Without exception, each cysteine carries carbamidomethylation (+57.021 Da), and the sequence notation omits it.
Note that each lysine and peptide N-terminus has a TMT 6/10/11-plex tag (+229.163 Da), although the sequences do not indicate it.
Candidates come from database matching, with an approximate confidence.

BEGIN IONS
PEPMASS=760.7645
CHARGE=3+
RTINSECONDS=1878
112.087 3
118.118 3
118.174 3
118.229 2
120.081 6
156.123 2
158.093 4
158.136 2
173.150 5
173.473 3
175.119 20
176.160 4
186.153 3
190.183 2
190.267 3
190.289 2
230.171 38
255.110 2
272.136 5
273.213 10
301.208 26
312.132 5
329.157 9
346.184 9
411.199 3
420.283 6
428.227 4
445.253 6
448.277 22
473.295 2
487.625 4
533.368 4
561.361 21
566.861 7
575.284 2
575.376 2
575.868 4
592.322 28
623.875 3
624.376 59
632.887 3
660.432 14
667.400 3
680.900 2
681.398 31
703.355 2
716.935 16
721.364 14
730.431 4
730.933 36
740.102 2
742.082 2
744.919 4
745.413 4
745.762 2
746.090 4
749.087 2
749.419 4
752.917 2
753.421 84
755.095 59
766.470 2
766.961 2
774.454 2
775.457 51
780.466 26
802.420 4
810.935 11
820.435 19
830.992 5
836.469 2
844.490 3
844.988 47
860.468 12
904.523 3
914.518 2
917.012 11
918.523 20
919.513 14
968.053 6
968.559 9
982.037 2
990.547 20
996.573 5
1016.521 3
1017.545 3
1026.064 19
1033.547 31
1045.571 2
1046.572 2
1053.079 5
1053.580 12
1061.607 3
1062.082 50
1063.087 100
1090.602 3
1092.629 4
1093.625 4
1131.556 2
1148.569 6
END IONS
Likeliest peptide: AFLVDKDNVVEFVGNR [confident, 99%]
Modified residues: only the fixed ones
Mass error: +1.6 ppm
Backbone bonds with an ion: 15 of 15
Source protein: Calcium-transporting ATPase (CHLRE_02g145100v5, A0A2K3E3U6)
Ion assignments: 112.09 immonium R-NH3, 120.08 immonium F, 158.09 y1-NH3, 175.12 y1, 230.17 whole tag, 272.14 y2-NH3, 273.21 a1, 301.21 b1, 329.16 y3-NH3, 346.18 y3, 420.28 a2, 428.23 y4-NH3, 445.25 y4, 448.28 b2, 473.30 internal DK, 533.37 a3, 561.36 b3, 566.86 b6++, 592.32 y5, 624.38 b7++, 660.43 b4, 681.40 b8++, 703.36 y6-H2O, 721.36 y6, 730.93 b9++, 753.42 y11++, 755.10 parent-NH3+++, 775.46 b5, 780.47 b10++, 802.42 y7-H2O, 810.94 y12++, 820.44 y7, 836.47 b11-NH3++, 844.99 b11++, 860.47 y13++, 917.01 y14++, 918.52 b12++, 968.05 b13++, 968.56 b13++ M+1, 982.04 y15-NH3++, 990.55 y15++, 996.57 b14++, 1016.52 y9-NH3, 1033.55 y9, 1053.58 b15++, 1131.56 y10-NH3, 1148.57 y10

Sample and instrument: Species sampled: Chlamydomonas reinhardtii. The sample: material: extracellular vesicles from culture medium. Proteolytic enzyme: trypsin. The measurements used Orbitrap Fusion as the mass spectrometer and HCD for fragmentation.